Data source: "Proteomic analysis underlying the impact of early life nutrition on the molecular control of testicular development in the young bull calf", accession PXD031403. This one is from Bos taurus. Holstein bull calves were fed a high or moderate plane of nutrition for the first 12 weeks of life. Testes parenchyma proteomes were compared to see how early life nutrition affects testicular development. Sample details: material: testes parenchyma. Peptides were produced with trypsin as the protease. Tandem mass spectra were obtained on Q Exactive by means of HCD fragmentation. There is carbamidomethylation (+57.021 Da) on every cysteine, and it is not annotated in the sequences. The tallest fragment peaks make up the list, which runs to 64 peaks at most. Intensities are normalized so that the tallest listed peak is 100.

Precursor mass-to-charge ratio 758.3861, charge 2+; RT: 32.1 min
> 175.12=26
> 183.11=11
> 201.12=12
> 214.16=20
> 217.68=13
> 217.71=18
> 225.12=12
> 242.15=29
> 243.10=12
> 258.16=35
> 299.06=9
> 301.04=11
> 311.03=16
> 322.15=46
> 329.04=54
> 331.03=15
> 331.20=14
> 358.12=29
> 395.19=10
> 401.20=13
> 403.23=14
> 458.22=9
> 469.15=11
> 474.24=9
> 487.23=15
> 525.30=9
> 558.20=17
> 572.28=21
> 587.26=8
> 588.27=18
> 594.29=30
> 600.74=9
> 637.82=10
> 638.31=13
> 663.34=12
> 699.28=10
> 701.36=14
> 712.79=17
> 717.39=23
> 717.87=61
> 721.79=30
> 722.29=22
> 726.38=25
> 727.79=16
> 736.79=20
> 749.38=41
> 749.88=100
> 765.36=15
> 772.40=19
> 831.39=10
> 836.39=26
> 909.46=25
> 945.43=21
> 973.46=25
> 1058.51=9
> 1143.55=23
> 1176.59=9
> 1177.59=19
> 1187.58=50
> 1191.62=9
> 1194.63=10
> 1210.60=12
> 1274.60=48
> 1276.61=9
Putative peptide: QISTLHAQVTDM[Oxidation]R
Conf.: confident
PTMs: oxidation on M12 | Elemental formula: C62H106N20O22S | Monoisotopic mass: 1514.7511 Da | Bonds covered: 7 of 12 | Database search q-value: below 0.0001 | Neutral mass: 1514.758 Da | Order not fixed by the main ion series: Q1-I2, T4-L5, Q8-D11
Peak identities:
> 175.12=26 y1
> 183.11=11 internal IS-H2O
> 201.12=12 internal IS
> 214.16=20 a2
> 217.68=13 ?
> 217.71=18 ?
> 225.12=12 b2-NH3
> 242.15=29 b2
> 243.10=12 ?
> 258.16=35 y2-CH4SO
> 299.06=9 ?
> 301.04=11 ?
> 311.03=16 ?
> 322.15=46 y2
> 329.04=54 ?
> 331.03=15 ?
> 331.20=14 ?
> 358.12=29 ?
> 395.19=10 ?
> 401.20=13 ?
> 403.23=14 ?
> 458.22=9 ?
> 469.15=11 ?
> 474.24=9 ?
> 487.23=15 y8(2+)
> 525.30=9 b5-H2O
> 558.20=17 ?
> 572.28=21 ?
> 587.26=8 ?
> 588.27=18 ?
> 594.29=30 y10(2+)
> 600.74=9 ?
> 637.82=10 y11(2+)
> 638.31=13 y11(2+) iso1
> 663.34=12 b6-NH3
> 699.28=10 ?
> 701.36=14 ?
> 712.79=17 ?
> 717.39=23 ?
> 717.87=61 ?
> 721.79=30 ?
> 722.29=22 ?
> 726.38=25 p-CH4SO(2+)
> 727.79=16 ?
> 736.79=20 ?
> 749.38=41 p-H2O(2+)
> 749.88=100 p-NH3(2+)
> 765.36=15 y6
> 772.40=19 y7-CH4SO
> 831.39=10 ?
> 836.39=26 y7
> 909.46=25 y8-CH4SO
> 945.43=21 ?
> 973.46=25 y8
> 1058.51=9 ?
> 1143.55=23 ?
> 1176.59=9 b11-H2O
> 1177.59=19 b11-NH3
> 1187.58=50 y10
> 1191.62=9 ?
> 1194.63=10 b11
> 1210.60=12 ?
> 1274.60=48 y11
> 1276.61=9 ?
Another precursor seems to contribute: LQSEINAEDANPSK (2+, m/z 758.37): 331.20 [y3], 458.22 [b4], 831.39 [y8], 945.43 [y9], 1058.51 [y10]